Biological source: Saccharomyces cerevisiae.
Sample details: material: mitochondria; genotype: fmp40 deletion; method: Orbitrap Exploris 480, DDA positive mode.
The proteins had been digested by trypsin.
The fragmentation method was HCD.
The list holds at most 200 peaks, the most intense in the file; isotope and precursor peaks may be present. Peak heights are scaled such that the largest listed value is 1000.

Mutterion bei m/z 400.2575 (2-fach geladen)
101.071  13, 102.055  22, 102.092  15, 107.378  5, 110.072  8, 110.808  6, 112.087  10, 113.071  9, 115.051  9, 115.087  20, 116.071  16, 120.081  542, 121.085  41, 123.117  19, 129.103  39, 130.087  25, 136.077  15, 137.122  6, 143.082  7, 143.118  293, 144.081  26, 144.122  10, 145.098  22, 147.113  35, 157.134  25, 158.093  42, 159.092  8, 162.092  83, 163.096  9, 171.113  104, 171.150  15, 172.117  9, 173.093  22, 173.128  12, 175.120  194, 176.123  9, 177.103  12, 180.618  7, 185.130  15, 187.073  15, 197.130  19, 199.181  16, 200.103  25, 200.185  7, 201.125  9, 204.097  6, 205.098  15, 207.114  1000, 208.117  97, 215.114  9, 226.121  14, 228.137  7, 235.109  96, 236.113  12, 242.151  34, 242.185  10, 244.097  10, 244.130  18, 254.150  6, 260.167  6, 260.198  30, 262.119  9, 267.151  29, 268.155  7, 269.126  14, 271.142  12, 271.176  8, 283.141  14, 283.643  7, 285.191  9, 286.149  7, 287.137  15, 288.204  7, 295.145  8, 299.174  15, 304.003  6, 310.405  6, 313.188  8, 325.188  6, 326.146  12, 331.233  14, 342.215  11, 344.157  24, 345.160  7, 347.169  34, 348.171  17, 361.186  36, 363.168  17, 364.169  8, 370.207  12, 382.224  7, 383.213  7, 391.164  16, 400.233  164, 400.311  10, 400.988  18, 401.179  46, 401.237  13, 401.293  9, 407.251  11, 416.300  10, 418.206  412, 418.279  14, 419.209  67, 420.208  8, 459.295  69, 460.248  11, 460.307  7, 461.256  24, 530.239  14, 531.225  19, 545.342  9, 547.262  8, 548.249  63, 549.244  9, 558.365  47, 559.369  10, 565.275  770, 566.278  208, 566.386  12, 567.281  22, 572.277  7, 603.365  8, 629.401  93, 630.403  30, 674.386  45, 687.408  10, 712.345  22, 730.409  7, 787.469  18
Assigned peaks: 129.10 [y1-H2O], 130.09 [y1-NH3], 143.12 [a2], 144.12 [a2 iso1], 147.11 [y1], 171.11 [b2], 172.12 [b2 iso1], 242.15 [b3], 242.19 [y2-H2O], 260.20 [y2], 331.23 [y3], 459.30 [y5], 558.37 [y6], 559.37 [y6 iso1], 629.40 [y7], 630.40 [y7 iso1]
Possible sequences:
  GLAVGAALK	0.80
Observed mass: 798.500 Da